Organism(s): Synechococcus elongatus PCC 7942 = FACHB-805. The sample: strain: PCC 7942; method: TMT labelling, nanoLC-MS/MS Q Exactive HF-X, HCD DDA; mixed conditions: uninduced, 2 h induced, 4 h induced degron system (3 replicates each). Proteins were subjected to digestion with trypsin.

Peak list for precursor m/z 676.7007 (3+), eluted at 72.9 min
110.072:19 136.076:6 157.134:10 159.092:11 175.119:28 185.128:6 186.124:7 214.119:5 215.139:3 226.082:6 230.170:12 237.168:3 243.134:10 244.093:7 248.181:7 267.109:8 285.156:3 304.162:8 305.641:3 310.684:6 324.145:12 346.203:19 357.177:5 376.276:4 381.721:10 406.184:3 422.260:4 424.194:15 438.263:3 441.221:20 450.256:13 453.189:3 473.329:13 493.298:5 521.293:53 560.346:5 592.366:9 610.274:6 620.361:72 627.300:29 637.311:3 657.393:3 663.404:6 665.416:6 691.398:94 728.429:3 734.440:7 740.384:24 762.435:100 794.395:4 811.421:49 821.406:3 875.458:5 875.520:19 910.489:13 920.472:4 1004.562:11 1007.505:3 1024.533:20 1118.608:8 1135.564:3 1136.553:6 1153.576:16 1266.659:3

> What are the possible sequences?
(+229.16)-GYAVAALENVALWHER (confidence 0.99)

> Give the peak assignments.
762.435,b_6
691.398,b_5
620.361,b_4
521.293,b_3
811.421,y_6
627.300,y_4
175.119,y_1
740.384,y_5
1024.533,y_8
441.221,y_3
110.072,imm. H
875.520,b_7
1153.576,y_9
424.194,y_3-17
450.256,b_2
910.489,y_7
230.170,whole tag
324.145,int. WH
1004.562,b_8
159.092,imm. W
243.134,int. LE
157.134,int. AL-28
592.366,a_4
1118.608,b_9
304.162,y_2
267.109,int. HE
244.093,int. EN
734.440,a_6
186.124,int. NV-28
610.274,y_4-17
226.082,int. EN-18
185.128,int. AL
1136.553,y_9-17
136.076,imm. Y
663.404,a_5
493.298,a_3
214.119,int. NV
357.177,int. LEN
794.395,y_6-17
422.260,a_2
285.156,int. NVA
1007.505,y_8-17
1135.564,y_9-18
1266.659,y_10
305.641,y_4-17^2
215.139,int. LE-28
453.189,int. WHE

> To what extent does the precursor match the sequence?
The expected m/z is 676.7003, making the error +0.6 ppm.

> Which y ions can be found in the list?
y1, y2, y3, y4, y5, y6, y7, y8, y9 and y10.